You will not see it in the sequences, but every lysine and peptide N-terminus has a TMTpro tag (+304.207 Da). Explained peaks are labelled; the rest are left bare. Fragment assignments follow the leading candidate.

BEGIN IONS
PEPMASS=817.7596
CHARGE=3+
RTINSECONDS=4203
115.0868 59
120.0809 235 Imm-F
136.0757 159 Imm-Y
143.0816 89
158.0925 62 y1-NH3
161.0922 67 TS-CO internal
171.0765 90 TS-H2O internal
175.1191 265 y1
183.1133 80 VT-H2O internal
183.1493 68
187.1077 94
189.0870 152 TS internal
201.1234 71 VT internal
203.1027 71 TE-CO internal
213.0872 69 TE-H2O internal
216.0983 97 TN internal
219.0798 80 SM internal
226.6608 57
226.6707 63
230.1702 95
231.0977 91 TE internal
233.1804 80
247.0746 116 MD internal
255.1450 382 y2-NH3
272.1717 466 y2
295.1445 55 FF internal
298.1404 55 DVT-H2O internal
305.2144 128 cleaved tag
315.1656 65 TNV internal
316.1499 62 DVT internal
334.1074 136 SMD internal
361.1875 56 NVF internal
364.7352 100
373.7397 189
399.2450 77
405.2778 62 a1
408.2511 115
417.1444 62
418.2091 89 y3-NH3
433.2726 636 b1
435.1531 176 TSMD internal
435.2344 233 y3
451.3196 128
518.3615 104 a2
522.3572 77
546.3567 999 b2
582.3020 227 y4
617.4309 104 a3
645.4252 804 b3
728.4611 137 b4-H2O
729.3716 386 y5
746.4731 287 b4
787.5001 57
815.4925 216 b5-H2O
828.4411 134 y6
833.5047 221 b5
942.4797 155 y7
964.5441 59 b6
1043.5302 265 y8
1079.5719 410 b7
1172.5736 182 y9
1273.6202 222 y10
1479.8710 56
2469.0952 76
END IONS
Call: QLVTSMDVTETNVFFYPR
How sure: high
Modifications: only the fixed ones
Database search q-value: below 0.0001
Protein match: Protein transport protein Sec24C (SEC24C, P53992)
Measured neutral mass: 2450.257 Da
Residues the ladder does not order: none

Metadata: The sample comes from Homo sapiens. The proteins had been digested by trypsin. The spectra come from Orbitrap Exploris 480, and fragmentation was by HCD.